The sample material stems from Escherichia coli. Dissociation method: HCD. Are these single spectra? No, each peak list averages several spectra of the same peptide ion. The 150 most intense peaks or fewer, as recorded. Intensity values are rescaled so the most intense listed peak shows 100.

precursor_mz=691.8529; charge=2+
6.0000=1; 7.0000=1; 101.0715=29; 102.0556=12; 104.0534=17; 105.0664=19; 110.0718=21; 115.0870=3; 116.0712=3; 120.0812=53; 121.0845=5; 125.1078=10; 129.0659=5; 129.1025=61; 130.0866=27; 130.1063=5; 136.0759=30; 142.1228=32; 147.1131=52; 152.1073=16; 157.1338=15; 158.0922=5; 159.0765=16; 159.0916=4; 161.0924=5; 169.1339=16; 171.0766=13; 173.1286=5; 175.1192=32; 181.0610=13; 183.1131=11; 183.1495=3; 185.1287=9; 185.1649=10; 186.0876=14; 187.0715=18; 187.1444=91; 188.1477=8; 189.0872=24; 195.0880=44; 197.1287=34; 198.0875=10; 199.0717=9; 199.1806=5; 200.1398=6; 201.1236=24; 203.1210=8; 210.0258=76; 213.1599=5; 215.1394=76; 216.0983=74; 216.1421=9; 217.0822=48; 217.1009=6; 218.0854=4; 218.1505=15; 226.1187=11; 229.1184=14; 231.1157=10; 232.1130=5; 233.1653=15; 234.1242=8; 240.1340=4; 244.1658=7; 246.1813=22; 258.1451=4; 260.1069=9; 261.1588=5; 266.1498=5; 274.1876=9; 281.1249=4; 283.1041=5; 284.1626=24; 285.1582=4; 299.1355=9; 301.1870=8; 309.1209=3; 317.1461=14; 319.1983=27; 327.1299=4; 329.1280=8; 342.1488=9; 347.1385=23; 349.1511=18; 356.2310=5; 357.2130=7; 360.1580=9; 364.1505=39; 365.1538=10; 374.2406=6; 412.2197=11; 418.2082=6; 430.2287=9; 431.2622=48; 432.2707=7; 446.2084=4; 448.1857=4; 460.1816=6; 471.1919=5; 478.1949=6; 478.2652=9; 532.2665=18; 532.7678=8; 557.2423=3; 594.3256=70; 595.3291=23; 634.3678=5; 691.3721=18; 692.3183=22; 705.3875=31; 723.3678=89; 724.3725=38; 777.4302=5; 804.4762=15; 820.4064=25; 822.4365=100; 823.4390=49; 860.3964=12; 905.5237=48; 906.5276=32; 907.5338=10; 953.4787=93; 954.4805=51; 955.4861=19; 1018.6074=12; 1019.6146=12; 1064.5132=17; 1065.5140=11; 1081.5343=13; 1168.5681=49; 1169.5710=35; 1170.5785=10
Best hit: LTSQMVEYGQVK
ID confidence: almost certain
Formula: C60H99N15O20S | Intensity explained: 62% | Backbone bonds with an ion: 10 of 11 | Source protein: Periplasmic serine endoprotease DegP (degP, P0C0V0) | Location: 276-287 | Protein's organism: Escherichia coli
Annotated peaks: y(1) at 147.1131, y(2) at 246.1813, y(3) at 374.2406, y(4) at 431.2622, y(5) at 594.3256, y(6) at 723.3678, y(7) at 822.4365, y(8) at 953.4787, y(9) at 1081.5343, y(10) at 1168.5681, b(2) at 215.1394, b(4) at 430.2287, y(1)-18 at 129.1025, y(1)-17 at 130.0866, y(3)-18 at 356.2310, y(3)-17 at 357.2130, y(9)-17 at 1064.5132, y(9)-18^2 at 532.2665, b(2)-18 at 197.1287, b(3)-18 at 284.1626, b(4)-18 at 412.2197, a(2) at 187.1444, int. GQ-28 at 158.0922, int. TS-28 at 161.0924, int. TS-18 at 171.0766, int. GQ at 186.0876, int. TS at 189.0872, int. SQ-18 at 198.0875, int. VE-28 at 201.1236, int. MV-28 at 203.1210, int. SQ at 216.0983, int. VE at 229.1184, int. MV at 231.1157, int. QM-28 at 232.1130, int. QM at 260.1069, int. GQV at 285.1582, int. TSQ-18 at 299.1355, int. TSQ at 317.1461, int. SQM-18 at 329.1280, int. MVE-18 at 342.1488, int. SQM at 347.1385, int. YGQ at 349.1511, int. MVE at 360.1580, int. SQMV at 446.2084, int. TSQM at 448.1857, int. EYGQ at 478.1949, Q immonium at 101.0715, E immonium at 102.0556, M immonium at 104.0534, Y immonium at 136.0759, y(1)-18 13C at 130.1063, a(2) 13C at 188.1477, b(2) 13C at 216.1421, int. SQ 13C at 217.1009, y(4) 13C at 432.2707, y(9)-18^2 13C at 532.7678, y(5) 13C at 595.3291, y(6) 13C at 724.3725, y(7) 13C at 823.4390, y(8) 13C at 954.4805, y(8) 13C2 at 955.4861, y(9)-17 13C at 1065.5140, y(10) 13C at 1169.5710, y(10) 13C2 at 1170.5785